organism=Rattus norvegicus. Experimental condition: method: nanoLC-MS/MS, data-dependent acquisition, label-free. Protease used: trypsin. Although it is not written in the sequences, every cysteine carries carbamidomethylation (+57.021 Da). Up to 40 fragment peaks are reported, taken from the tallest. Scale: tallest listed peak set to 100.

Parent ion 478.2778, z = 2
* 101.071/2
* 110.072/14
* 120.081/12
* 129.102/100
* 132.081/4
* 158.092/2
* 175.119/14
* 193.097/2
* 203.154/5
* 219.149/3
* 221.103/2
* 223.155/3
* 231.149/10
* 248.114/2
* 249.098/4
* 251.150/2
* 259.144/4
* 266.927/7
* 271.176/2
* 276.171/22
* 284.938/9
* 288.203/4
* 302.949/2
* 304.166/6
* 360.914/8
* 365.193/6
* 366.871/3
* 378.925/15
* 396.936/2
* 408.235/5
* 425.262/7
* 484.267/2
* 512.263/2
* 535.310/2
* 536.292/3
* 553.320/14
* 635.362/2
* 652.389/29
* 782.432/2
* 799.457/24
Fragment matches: y1 = 175.119, y2 = 288.203, y5 = 652.389, b3 = 304.166, y1-NH3 = 158.092, y2-NH3 = 271.176, y5-NH3 = 635.362, a2 = 219.149, a3 = 276.171, int. HQV = 365.193, Imm-Q = 101.071, Imm-H = 110.072, Imm-F = 120.081
Call: FVGHQVLR
Assignment confidence: long shot, 30%
Measured neutral mass: 954.541 Da